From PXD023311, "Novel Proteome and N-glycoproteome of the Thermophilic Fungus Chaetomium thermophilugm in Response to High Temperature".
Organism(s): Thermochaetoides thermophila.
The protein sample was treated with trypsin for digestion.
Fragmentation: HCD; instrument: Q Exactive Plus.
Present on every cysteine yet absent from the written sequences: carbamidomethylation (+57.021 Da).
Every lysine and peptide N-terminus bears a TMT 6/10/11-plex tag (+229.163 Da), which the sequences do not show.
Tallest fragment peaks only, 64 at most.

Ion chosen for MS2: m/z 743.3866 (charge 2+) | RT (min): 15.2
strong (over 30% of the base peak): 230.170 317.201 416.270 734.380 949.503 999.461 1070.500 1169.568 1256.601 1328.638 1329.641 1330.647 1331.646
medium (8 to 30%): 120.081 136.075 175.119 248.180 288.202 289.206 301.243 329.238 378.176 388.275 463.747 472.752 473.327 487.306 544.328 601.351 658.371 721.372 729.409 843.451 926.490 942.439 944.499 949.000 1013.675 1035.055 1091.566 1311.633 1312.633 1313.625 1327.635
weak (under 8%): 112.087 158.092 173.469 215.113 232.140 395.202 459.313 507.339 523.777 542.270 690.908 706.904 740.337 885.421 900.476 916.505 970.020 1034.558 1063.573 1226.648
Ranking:
- SVAGGGANTFYGR (99%)
Theoretical neutral mass: 1484.7575 Da
Explained intensity: 51%
Bond coverage: 12 of 12
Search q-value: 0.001
Order not fixed by the main ion series: none
Fragment annotation: whole tag 230.170, y11 1070.500, b1 317.201, y10 999.461, b2 416.270, y12 1169.568, precursor-H2O^2+ 734.380, b3 487.306, y1 175.119, b9 944.499, b7 729.409, b8 843.451, b10 1091.566, a2 388.275, b6 658.371, a1 289.206, imm. F 120.081, y9 942.439, y3-NH3 378.176, imm. Y 136.075, b4 544.328, b9-H2O 926.490, b5 601.351, y2-NH3 215.113, y1-NH3 158.092, y8 885.421, a10 1063.573, y2 232.140, y3 395.202, y4 542.270, y6-NH3 740.337, imm. R-NH3 112.087, a9 916.505, a3 459.313